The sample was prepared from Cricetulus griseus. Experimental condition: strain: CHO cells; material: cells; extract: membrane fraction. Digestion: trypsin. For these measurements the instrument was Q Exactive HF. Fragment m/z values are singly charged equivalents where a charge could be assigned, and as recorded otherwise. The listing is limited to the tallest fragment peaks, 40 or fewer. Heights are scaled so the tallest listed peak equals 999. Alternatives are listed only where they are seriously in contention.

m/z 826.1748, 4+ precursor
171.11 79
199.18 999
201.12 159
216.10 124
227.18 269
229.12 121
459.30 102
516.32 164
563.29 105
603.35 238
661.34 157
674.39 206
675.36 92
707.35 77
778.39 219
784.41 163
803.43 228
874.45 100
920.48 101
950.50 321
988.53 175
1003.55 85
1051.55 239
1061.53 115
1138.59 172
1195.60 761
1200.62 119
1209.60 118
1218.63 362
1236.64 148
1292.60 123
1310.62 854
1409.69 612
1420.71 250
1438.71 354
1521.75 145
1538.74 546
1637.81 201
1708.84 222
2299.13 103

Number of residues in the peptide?
32 residues in total.

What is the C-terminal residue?
Lysine (K).

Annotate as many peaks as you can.
y4: 459.30
y5 +G: 516.32
y6 +S: 603.35
y7 +A: 674.39
y8 +E: 803.43
y9 +F: 950.50
y10 +T: 1051.55
y11 +S: 1138.59
y12 +G: 1195.60
y13 +D: 1310.62
y14 +V: 1409.69
y15 +E: 1538.74
y16 +V: 1637.81
y17 +A: 1708.84
y27+++: 920.48
b2 +LI: 227.18
y13-H2O: 1292.60
a2: 199.18
internal AV: 171.11
internal IS: 201.12
internal SQ: 216.10
internal VE: 229.12
internal PIFTMA: 661.34

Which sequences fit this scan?
1. LISQTGPVHAPIFTMAVEVDGSTFEASGPSKK, probability 99%

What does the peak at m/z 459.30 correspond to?
The ion y4 accounts for m/z 459.30: the last 4 residues (PSKK), charge 1+.

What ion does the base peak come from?
Peak at m/z 199.18, assigned a2: the first 2 residues (LI), charge 1+, minus CO.

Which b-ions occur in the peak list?
b2.

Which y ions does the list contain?
y4, y5, y6, y7, y8, y9, y10, y11, y12, y13, y14, y15, y16, y17 and y27.